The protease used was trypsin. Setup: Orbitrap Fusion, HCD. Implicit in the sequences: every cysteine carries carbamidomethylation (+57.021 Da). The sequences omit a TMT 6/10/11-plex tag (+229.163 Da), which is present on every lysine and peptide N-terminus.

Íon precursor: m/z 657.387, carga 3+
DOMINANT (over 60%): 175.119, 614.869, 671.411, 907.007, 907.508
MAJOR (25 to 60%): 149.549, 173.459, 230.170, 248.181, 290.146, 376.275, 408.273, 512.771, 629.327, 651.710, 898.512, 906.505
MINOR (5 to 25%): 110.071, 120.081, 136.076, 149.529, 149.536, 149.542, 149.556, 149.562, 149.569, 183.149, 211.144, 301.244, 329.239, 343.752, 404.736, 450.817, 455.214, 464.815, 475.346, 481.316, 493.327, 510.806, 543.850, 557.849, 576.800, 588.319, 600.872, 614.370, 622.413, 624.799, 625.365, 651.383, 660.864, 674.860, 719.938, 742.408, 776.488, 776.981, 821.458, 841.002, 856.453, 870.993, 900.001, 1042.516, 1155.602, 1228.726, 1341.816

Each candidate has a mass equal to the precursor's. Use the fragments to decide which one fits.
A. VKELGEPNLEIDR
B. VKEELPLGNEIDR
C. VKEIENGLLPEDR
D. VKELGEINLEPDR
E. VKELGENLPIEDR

VKELGENLPIEDR, option E. How many b and y ions match? 15 for A, 10 for B, 18 for C, 17 for D and 21 for E.

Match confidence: very likely
Peak annotations: 175.119 y1; 183.149 int(LP-CO); 211.144 int(LP); 230.170 cleaved tag; 290.146 y2; 301.244 a1; 329.239 b1; 343.752 b2^2; 408.273 b3^2; 455.214 int(PIED); 464.815 b4^2; 493.327 b5^2; 557.849 b6^2; 614.869 b7^2; 629.327 y5; 651.383 prec-H2O^3; 651.710 prec-NH3^3; 671.411 b8^2; 719.938 b9^2; 742.408 y6; 821.458 y12^2; 841.002 b11^2; 856.453 y7; 898.512 b12^2; 1042.516 y9; 1155.602 y10; 1228.726 b7; 1341.816 b8